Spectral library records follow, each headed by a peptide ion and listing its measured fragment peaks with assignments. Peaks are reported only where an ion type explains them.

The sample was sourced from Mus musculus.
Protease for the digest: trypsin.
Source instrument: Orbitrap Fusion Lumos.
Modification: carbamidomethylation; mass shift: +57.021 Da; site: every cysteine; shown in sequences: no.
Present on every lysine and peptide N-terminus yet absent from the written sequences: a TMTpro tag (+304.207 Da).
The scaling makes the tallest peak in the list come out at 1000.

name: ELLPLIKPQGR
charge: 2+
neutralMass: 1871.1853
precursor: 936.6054
msms:
  112.088: 113  # immonium R-NH3
  175.120: 387  # y(1)
  232.141: 115  # y(2)
  305.216: 473  # whole tag
  406.260: 179  # a(1)
  434.258: 1000  # b(1)
  457.252: 419  # y(4)
  519.349: 298  # a(2)
  547.343: 840  # b(2)
  632.432: 151  # a(3)
  660.430: 657  # b(3)
  889.559: 117  # y(5)
  1002.644: 124  # y(6)
  1195.759: 129  # y(8)-NH3
  1196.773: 132  # y(8)-NH3 isotope
  1212.781: 781  # y(8)
Assignment confidence: secure, 99%

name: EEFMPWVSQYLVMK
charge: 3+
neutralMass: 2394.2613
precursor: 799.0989
msms:
  256.146: 147  # internal PW-CO
  284.141: 160  # internal PW
  451.323: 352  # y(1)
  563.302: 82  # b(2)
  582.363: 359  # y(2)
  681.434: 165  # y(3)
  710.371: 386  # b(3)
  813.415: 97  # a(4)
  841.412: 1000  # b(4)
  1440.791: 155  # y(9)-NH3
Assignment confidence: secure, 99%

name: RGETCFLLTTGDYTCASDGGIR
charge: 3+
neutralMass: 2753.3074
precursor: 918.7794
msms:
  120.081: 209  # immonium F
  136.077: 208  # immonium Y
  175.120: 244  # y(1)
  274.106: 93  # internal TGD
  402.248: 1000  # y(4)
  454.735: 231  # b(5)^2+
  528.270: 757  # b(6)^2+
  584.814: 713  # b(7)^2+
  604.303: 112  # y(6)
  630.351: 99  # b(3)-NH3
  641.352: 284  # b(8)^2+
  675.348: 280  # y(7)
  682.873: 135  # b(9)-H2O^2+
  691.879: 115  # b(9)^2+
  828.439: 121  # b(12)^2+
  835.382: 278  # y(8)
  891.438: 131  # b(5)-NH3
  908.455: 103  # b(5)
  936.424: 244  # y(9)
  1027.530: 220  # a(6)
  1055.531: 236  # b(6)
  1099.486: 411  # y(10)
  1140.615: 316  # a(7)
  1168.613: 218  # b(7)
  1271.535: 243  # y(12)
  1372.591: 134  # y(13)
  1473.630: 131  # y(14)
Assignment confidence: secure, 99%